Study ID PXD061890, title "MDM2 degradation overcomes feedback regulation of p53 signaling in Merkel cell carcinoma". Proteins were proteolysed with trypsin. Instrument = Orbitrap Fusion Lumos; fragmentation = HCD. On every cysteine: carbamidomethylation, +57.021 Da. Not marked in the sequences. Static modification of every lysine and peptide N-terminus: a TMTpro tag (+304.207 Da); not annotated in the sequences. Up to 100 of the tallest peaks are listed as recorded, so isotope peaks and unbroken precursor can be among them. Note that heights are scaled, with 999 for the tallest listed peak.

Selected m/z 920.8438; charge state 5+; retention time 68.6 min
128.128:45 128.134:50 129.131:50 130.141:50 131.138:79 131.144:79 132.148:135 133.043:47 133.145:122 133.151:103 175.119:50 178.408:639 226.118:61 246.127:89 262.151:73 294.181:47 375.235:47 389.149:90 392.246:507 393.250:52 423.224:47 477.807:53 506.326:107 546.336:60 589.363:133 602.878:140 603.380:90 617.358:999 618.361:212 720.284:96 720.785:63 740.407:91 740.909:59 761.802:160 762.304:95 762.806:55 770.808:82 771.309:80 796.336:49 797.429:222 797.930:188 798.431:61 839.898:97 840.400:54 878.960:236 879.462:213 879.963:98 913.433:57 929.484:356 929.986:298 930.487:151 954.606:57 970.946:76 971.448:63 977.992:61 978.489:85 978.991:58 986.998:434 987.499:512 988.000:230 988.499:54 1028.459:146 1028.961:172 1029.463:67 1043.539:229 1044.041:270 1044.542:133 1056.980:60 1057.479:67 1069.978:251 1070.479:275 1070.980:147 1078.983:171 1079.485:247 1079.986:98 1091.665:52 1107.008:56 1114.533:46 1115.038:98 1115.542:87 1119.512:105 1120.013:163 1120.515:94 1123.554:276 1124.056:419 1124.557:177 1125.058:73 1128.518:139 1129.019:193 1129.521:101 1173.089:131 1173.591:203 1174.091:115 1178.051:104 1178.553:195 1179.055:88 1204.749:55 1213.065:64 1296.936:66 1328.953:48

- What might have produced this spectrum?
  SPQPPVEEEDEHFDDTVVCLDTYNCDLHFKISR [very high, 99%]

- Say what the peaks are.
  y1 (175.119), y2 (262.151), y3 (375.235), y5 (954.606), y5(2+) (477.807), y6 (1091.665), y6(2+) (546.336), y7 (1204.749), y7(2+) (602.878), y9(2+) (740.407), y10(2+) (797.429), y11(2+) (878.960), y12(2+) (929.484), y13(2+) (986.998), y14(2+) (1043.539), y15(2+) (1123.554), y16(2+) (1173.089), b1 (392.246), b3 (617.358), b12(2+) (839.898), b13(2+) (913.433), b14(2+) (970.946), b15(2+) (1028.459), b16(2+) (1078.983), b17(2+) (1128.518), b18(2+) (1178.051), y13-H2O(2+) (977.992), y13-NH3(2+) (978.489), y15-NH3(2+) (1115.038), b16-H2O(2+) (1069.978), b17-H2O(2+) (1119.512), b17-NH3(2+) (1120.013), a3 (589.363), internal PQ (226.118), internal PPV (294.181), internal CLD (389.149), internal PPVE (423.224), imm C(cam) (133.043), reporter (128.128), reporter (128.134), reporter (129.131), reporter (130.141), reporter (131.138), reporter (131.144), reporter (132.148), reporter (133.145), reporter (133.151), b1 13C (393.250), y7(2+) 13C (603.380), b3 13C (618.361), y9(2+) 13C (740.909), y10(2+) 13C (797.930), y10(2+) 13C2 (798.431), b12(2+) 13C (840.400), y11(2+) 13C (879.462), y11(2+) 13C2 (879.963), y12(2+) 13C (929.986), y12(2+) 13C2 (930.487), b14(2+) 13C (971.448), y13-NH3(2+) 13C (978.991), y13(2+) 13C (987.499), y13(2+) 13C2 (988.000), y13(2+) 13C3 (988.499), b15(2+) 13C (1028.961), b15(2+) 13C2 (1029.463), y14(2+) 13C (1044.041), y14(2+) 13C2 (1044.542), b16-H2O(2+) 13C (1070.479), b16-H2O(2+) 13C2 (1070.980), b16(2+) 13C (1079.485), b16(2+) 13C2 (1079.986), y15-NH3(2+) 13C (1115.542), b17-NH3(2+) 13C (1120.515), y15(2+) 13C (1124.056), y15(2+) 13C2 (1124.557), y15(2+) 13C3 (1125.058), b17(2+) 13C (1129.019), b17(2+) 13C2 (1129.521), y16(2+) 13C (1173.591), y16(2+) 13C2 (1174.091), b18(2+) 13C (1178.553), b18(2+) 13C2 (1179.055)

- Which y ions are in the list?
  y1, y2, y3, y5, y6, y7, y9, y10, y11, y12, y13, y14, y15 and y16.

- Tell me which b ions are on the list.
  b1, b3, b12, b13, b14, b15, b16, b17 and b18.